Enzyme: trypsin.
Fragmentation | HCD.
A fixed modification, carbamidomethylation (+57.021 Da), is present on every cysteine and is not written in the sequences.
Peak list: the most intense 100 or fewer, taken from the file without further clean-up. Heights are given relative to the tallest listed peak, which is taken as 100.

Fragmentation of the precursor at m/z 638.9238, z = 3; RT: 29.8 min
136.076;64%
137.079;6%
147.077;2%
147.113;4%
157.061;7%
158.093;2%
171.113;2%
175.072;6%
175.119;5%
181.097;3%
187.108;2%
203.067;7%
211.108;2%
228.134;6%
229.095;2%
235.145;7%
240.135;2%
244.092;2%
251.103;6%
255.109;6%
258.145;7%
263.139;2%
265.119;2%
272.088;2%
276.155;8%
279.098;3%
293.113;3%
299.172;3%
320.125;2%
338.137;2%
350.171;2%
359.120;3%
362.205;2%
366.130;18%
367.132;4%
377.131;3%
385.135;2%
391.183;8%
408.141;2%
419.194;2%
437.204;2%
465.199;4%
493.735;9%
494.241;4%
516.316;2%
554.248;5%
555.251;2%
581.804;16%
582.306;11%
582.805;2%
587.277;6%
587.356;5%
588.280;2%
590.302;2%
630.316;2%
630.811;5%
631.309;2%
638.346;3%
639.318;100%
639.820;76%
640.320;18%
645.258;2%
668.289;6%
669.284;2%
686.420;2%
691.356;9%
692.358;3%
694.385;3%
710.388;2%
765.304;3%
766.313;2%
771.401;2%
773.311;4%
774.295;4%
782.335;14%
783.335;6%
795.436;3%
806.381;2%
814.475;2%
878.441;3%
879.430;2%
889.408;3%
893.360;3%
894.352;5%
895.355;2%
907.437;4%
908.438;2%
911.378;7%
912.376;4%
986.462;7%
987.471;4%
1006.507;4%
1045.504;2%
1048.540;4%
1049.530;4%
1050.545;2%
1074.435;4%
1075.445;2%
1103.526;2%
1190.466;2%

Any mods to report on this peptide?
No modification to report.

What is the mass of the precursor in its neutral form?
1913.750 Da, i.e. (m/z − 1.00728) × 3.

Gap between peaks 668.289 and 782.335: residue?
Peak-to-peak difference 114.046; matches asparagine (N), residue mass 114.043.

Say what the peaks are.
m/z 147.113: y1 +K
m/z 276.155: y2 +E
m/z 391.183: y3 +D
m/z 554.248: y4 +Y
m/z 668.289: y5 +N
m/z 782.335: y6 +N
m/z 911.378: y7 +E
m/z 1074.435: y8 +Y
m/z 203.067: b2 +SD
m/z 366.130: b3 +Y
m/z 465.199: b4 +V
m/z 258.145: y2-H2O
m/z 765.304: y6-NH3
m/z 893.360: y7-H2O
m/z 894.352: y7-NH3
m/z 175.072: a2
m/z 338.137: a3
m/z 437.204: a4
m/z 187.108: internal VS
m/z 229.095: internal NN
m/z 235.145: internal YV-CO
m/z 244.092: internal EN
m/z 251.103: internal DY-CO
m/z 263.139: internal YV
m/z 265.119: internal YE-CO
m/z 279.098: internal DY
m/z 293.113: internal YE
m/z 350.171: internal YVS
m/z 377.131: internal SSSD
m/z 408.141: internal DYE
m/z 136.076: immonium Y
m/z 137.079: immonium Y 13C
m/z 367.132: b3 13C
m/z 555.251: y4 13C
m/z 766.313: y6-NH3 13C
m/z 783.335: y6 13C
m/z 895.355: y7-NH3 13C
m/z 912.376: y7 13C
m/z 1075.445: y8 13C

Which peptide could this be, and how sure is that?
SDYVSSSDYENNYDEK
Probability: 99%
Not ruled out: none found
Likely co-fragmented peptide: REQDDEPTEQVAIVER/3 at m/z 638.65, with y1 175.119, y4 516.316, y5 587.356, y6 686.420, b6 773.311, y7 814.475